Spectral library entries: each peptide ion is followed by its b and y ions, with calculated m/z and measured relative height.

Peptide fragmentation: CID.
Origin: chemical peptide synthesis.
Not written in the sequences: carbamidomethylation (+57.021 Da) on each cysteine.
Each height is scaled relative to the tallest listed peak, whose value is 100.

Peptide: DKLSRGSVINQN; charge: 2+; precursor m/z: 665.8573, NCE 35
244.129 9 b2+
261.119 7 y2+
329.188 1 b6++
357.213 7 b3+
375.162 15 y3+
422.238 1 b8++
444.238 1 y8++
444.245 1 b4+
478.780 4 b9++
488.246 9 y4+
535.801 11 b10++
544.296 14 y10++
587.315 6 y5+
599.831 48 b11++
600.346 42 b5+
608.344 18 y11++
657.368 100 b6+
674.347 1 y6+
731.368 2 y7+
744.400 7 b7+
843.468 42 b8+
887.469 4 y8+
956.552 82 b9+
974.501 16 y9+
1070.595 29 b10+
1087.585 14 y10+
1198.654 1 b11+
1215.680 1 y11+

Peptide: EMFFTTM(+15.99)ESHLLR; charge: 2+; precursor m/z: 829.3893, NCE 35
261.090 6 b2+
288.203 15 y2+
401.287 20 y3+
408.159 16 b3+
538.346 35 y4+
552.279 19 y9++
555.227 5 b4+
625.378 78 y5+
625.814 78 y10++
629.249 2 b10++
656.275 8 b5+
699.348 93 y11++
742.333 9 b12++
754.421 59 y6+
757.323 3 b6+
764.868 22 y12++
901.456 35 y7+
904.358 3 b7+
1002.504 66 y8+
1033.401 4 b8+
1103.551 100 y9+
1120.433 4 b9+
1250.620 36 y10+
1257.491 10 b10+
1370.576 17 b11+
1397.688 10 y11+
1483.660 24 b12+

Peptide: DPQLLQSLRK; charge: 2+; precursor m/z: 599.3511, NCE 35
213.087 1 b2+
303.214 1 y2+
341.146 1 b3+
416.298 1 y3+
429.282 1 y7++
454.230 3 b4+
493.311 3 y8++
503.330 3 y4+
526.298 2 b9++
541.838 100 y9++
567.314 3 b5+
631.389 5 y5+
695.372 1 b6+
744.473 6 y6+
782.404 1 b7+
857.557 3 y7+
895.488 1 b8+
985.615 1 y8+
1051.589 1 b9+

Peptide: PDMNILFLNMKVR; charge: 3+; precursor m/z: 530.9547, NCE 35
175.119 9 y1+
213.087 15 b2+
267.165 4 y4++
274.187 7 y2+
324.187 6 y5++
344.127 7 b3+
380.729 16 y6++
402.282 16 y3+
454.263 14 y7++
458.170 9 b4+
510.805 55 y8++
533.323 1 y4+
567.347 13 y9++
571.254 16 b5+
624.368 21 y10++
647.366 28 y5+
659.338 9 b11++
684.339 18 b6+
689.888 96 y11++
708.873 4 b12++
747.402 100 y12++
760.450 15 y6+
831.407 10 b7+
907.518 15 y7+
944.491 3 b8+
1020.602 4 y8+
1058.534 2 b9+
1133.686 1 y9+
1189.574 1 b10+
1247.729 1 y10+
1317.669 1 b11+

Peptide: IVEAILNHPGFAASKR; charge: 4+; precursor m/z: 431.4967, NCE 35
152.111 1 y2++
154.433 1 y4+++
175.119 4 y1+
195.627 1 y3++
213.160 99 b2+
227.134 2 y6+++
231.145 1 y4++
246.142 1 y7+++
266.664 2 y5++
278.492 2 y8+++
303.214 2 y2+
324.179 4 y9+++
340.198 3 y6++
342.202 12 b3+
390.246 6 y3+
399.888 60 y11+++
413.239 17 b4+
417.235 32 y8++
437.582 39 y12+++
445.758 2 b8++
461.261 3 y13+++
461.283 3 y4+
485.764 24 y9++
516.956 4 b15+++
522.795 2 b10++
526.324 10 b5+
532.320 7 y5+
537.298 66 y15+++
542.786 84 y10++
596.330 3 b11++
599.328 100 y11++
631.848 1 b12++
639.408 2 b6+
655.870 48 y12++
667.367 1 b13++
679.389 2 y6+
691.389 41 y13++
710.883 1 b14++
736.410 1 y7+
753.451 1 b7+
755.910 4 y14++
774.930 1 b15++
805.444 1 y15++
833.463 3 y8+
890.509 1 b8+
1084.565 1 y10+
1191.652 1 b11+

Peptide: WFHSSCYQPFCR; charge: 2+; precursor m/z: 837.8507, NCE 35
334.155 1 b2+
335.150 1 y2+
403.158 1 b6++
435.700 1 y6++
471.214 13 b3+
482.218 2 y3+
484.690 1 b7++
558.246 4 b4+
559.231 1 y8++
579.271 45 y4+
597.245 1 b9++
645.278 2 b5+
671.277 100 y10++
707.329 12 y5+
744.811 7 y11++
750.795 1 b11++
805.309 6 b6+
870.393 5 y6+
968.372 7 b7+
1030.423 10 y7+
1096.431 28 b8+
1117.455 18 y8+
1193.483 1 b9+
1204.487 28 y9+
1340.552 2 b10+
1341.546 5 y10+
1488.615 1 y11+
1500.582 2 b11+

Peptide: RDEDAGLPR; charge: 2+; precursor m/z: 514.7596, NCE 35
175.119 19 y1+
257.161 1 y5++
272.135 63 b2+
272.172 63 y2+
294.125 1 b5++
322.635 1 b6++
379.177 1 b7++
379.196 1 y7++
385.256 9 y3+
401.178 63 b3+
436.709 1 y8++
442.277 14 y4+
513.314 1 y5+
516.205 1 b4+
587.242 4 b5+
628.341 26 y6+
644.263 13 b6+
757.348 100 b7+
757.384 100 y7+
854.400 14 b8+
872.411 27 y8+

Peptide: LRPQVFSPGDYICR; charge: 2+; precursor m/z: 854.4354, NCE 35
270.192 6 b2+
335.150 1 y2+
367.245 1 b3+
414.740 1 b7++
440.703 1 y7++
448.234 1 y3+
463.266 1 b8++
484.219 1 y8++
495.304 2 b4+
549.291 1 b10++
594.372 6 b5+
607.287 1 y10++
611.297 99 y4+
630.822 1 b11++
671.316 1 y11++
687.364 2 b12++
719.843 10 y12++
726.324 4 y5+
741.441 7 b6+
767.380 2 b13++
783.345 2 y6+
797.893 2 y13++
828.473 11 b7+
880.398 15 y7+
925.525 1 b8+
967.430 9 y8+
982.547 2 b9+
1097.574 100 b10+
1114.499 14 y9+
1213.567 7 y10+
1260.637 5 b11+
1341.626 1 y11+
1373.721 7 b12+
1438.678 33 y12+
1533.752 5 b13+
1594.779 1 y13+

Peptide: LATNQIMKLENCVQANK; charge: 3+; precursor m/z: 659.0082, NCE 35
185.128 1 b2+
261.156 6 y2+
280.164 1 y5++
286.176 5 b3+
332.193 9 y3+
360.179 2 y6++
400.219 5 b4+
417.200 6 y7++
450.752 4 b8++
460.251 12 y4+
481.722 3 y8++
507.294 5 b9++
528.278 13 b5+
538.264 3 y9++
559.320 17 y5+
571.816 26 b10++
602.311 22 y10++
628.837 14 b11++
641.362 59 b6+
667.831 13 y11++
708.852 11 b12++
719.350 20 y6+
724.373 42 y12++
758.387 8 b13++
772.402 7 b7+
788.403 26 y13++
822.416 11 b14++
833.393 36 y7+
845.424 33 y14++
857.934 12 b15++
895.948 100 y15++
900.497 6 b8+
914.956 8 b16++
931.467 20 y16++
962.436 8 y8+
1013.581 3 b9+
1075.520 6 y9+
1142.624 4 b10+
1203.615 1 y10+
1256.667 1 b11+
1416.697 1 b12+
1515.766 1 b13+

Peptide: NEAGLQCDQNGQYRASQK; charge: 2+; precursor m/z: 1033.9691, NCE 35
315.130 2 b3+
362.203 5 y3+
372.151 4 b4+
433.241 7 y4+
485.235 6 b5+
526.268 1 y9++
589.342 29 y5+
590.297 11 y10++
613.294 7 b6+
727.826 6 y12++
752.405 16 y6+
773.325 6 b7+
791.855 7 y13++
848.397 10 y14++
853.371 4 b15++
876.908 43 y15++
880.464 8 y7+
888.352 38 b8+
896.887 3 b16++
912.426 100 y16++
937.485 27 y8+
960.916 2 b17++
976.948 15 y17++
1016.410 57 b9+
1051.528 16 y9+
1130.453 5 b10+
1179.587 83 y10+
1187.475 2 b11+
1294.613 15 y11+
1315.533 3 b12+
1454.644 26 y12+
1478.596 3 b13+
1582.703 12 y13+
1634.698 5 b14+
1695.787 1 y14+
1705.735 4 b15+
1752.808 3 y15+
1792.767 4 b16+
1823.845 2 y16+

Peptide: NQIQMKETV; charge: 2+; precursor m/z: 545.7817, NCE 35
219.134 19 y2+
243.109 45 b2+
304.160 1 y5++
348.177 5 y3+
356.193 39 b3+
368.189 1 y6++
372.197 2 b6++
424.731 1 y7++
436.718 11 b7++
476.271 21 y4+
484.251 18 b4+
487.242 100 b8++
488.760 10 y8++
607.312 24 y5+
615.292 24 b5+
735.371 51 y6+
743.387 8 b6+
848.455 72 y7+
872.429 37 b7+
973.477 16 b8+
976.513 1 y8+

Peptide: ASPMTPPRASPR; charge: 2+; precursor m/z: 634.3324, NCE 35
256.129 2 b3+
272.172 4 y2+
342.201 2 y6++
359.204 3 y3+
387.170 2 b4+
390.727 24 y7++
430.241 8 y4+
441.251 6 y8++
455.234 4 b9++
488.217 5 b5+
506.771 1 y9++
547.277 8 b11++
555.298 100 y10++
585.270 3 b6+
586.342 3 y5+
598.814 11 y11++
682.323 1 b7+
683.395 3 y6+
780.448 25 y7+
838.424 7 b8+
881.495 7 y8+
909.461 3 b9+
996.493 10 b10+
1012.536 2 y9+
1093.546 7 b11+
1109.588 1 y10+

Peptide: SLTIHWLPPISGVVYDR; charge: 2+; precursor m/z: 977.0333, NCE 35
290.146 1 y2+
302.171 1 b3+
415.255 1 b4+
453.209 1 y3+
454.745 1 y8++
503.272 1 y9++
523.295 1 b9++
552.278 8 y4+
552.314 8 b5+
608.340 1 y11++
623.353 1 b11++
651.346 2 y5+
701.380 1 y12++
701.398 1 b13++
708.367 1 y6+
738.393 17 b6+
769.909 8 y13++
795.400 2 y7+
826.451 1 y14++
832.464 1 b15++
851.477 37 b7+
876.975 1 y15++
908.484 1 y8+
933.517 1 y16++
948.530 1 b8+
1005.536 3 y9+
1045.583 1 b9+
1102.589 100 y10+
1158.667 1 b10+
1215.673 26 y11+
1245.699 1 b11+
1302.720 1 b12+
1401.753 14 y12+
1401.789 14 b13+
1500.857 1 b14+
1538.811 3 y13+
1651.896 1 y14+
1663.921 1 b15+
1752.943 1 y15+
1778.948 1 b16+